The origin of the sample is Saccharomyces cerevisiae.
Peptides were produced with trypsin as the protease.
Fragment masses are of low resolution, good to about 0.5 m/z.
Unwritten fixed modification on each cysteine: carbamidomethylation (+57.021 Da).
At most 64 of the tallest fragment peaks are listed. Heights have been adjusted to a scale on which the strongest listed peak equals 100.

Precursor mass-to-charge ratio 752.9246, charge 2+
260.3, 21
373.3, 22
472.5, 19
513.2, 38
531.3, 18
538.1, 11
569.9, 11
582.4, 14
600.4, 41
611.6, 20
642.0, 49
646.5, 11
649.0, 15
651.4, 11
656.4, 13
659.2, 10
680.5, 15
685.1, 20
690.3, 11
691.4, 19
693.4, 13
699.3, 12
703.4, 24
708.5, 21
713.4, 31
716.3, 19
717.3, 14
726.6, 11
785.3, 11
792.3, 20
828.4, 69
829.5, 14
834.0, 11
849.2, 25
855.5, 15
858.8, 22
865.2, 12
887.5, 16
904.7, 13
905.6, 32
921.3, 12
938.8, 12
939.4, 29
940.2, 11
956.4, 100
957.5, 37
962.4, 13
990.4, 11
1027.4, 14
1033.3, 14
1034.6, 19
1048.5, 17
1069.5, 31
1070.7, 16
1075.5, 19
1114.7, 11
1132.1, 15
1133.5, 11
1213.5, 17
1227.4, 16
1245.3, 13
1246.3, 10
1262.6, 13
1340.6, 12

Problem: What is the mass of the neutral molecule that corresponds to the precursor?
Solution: Neutral mass = 2 × (m/z − 1.00728) = 1503.835 Da.

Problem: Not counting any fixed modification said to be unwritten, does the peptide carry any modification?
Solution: None to report.

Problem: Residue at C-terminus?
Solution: Lysine, K.

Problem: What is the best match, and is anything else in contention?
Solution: FGSGSIQDIQVILK
Confidence: almost certain

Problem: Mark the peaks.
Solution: y2 (260.3); y3 (373.3); y4 (472.5); b6-H2O (531.3); y5-H2O (582.4); y5 (600.4); y12-H2O^2+ (642.0); b7-H2O (659.2); y6 (713.4); b8 (792.3); y7 (828.4); y7 isotope (829.5); b9-H2O (887.5); b9 (905.6); y8 (956.4); y8 isotope (957.5); y9 (1069.5); y9 isotope (1070.7); b11-H2O (1114.7); y11 (1213.5); b13-H2O or y13-NH3 (1340.6)